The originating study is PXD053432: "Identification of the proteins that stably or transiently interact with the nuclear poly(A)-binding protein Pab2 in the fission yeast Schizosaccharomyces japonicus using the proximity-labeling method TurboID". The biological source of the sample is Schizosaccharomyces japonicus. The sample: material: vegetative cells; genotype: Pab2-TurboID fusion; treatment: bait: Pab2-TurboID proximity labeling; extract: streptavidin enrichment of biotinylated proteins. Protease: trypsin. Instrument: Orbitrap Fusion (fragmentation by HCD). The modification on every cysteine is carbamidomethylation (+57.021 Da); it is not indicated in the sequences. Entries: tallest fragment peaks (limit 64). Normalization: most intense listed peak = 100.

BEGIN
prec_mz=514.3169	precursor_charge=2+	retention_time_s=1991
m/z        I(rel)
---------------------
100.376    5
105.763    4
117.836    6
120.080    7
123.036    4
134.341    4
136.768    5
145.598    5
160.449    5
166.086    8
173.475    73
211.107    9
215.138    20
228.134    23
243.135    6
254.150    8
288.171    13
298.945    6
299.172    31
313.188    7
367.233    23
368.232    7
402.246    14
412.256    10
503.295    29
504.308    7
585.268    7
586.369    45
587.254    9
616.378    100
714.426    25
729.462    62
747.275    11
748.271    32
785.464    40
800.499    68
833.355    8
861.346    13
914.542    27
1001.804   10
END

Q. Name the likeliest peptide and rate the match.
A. INAIITQVR
Certainty: 0.99

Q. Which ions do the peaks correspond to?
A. 402.246 -> y(3), 503.295 -> y(4), 616.378 -> y(5), 729.462 -> y(6), 800.499 -> y(7), 914.542 -> y(8), 228.134 -> b(2), 299.172 -> b(3), 412.256 -> b(4), 211.107 -> b(2)-NH3, 215.138 -> IT internal

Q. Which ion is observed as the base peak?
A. The signal at m/z 616.378 is annotated y(5): the last 5 residues (ITQVR), charge 1+.

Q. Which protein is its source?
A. RNA-binding protein Snd1 (snd1, B6K4Z1), residues 168 to 176.

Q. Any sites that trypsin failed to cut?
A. None.

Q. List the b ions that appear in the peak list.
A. b2, b3 and b4.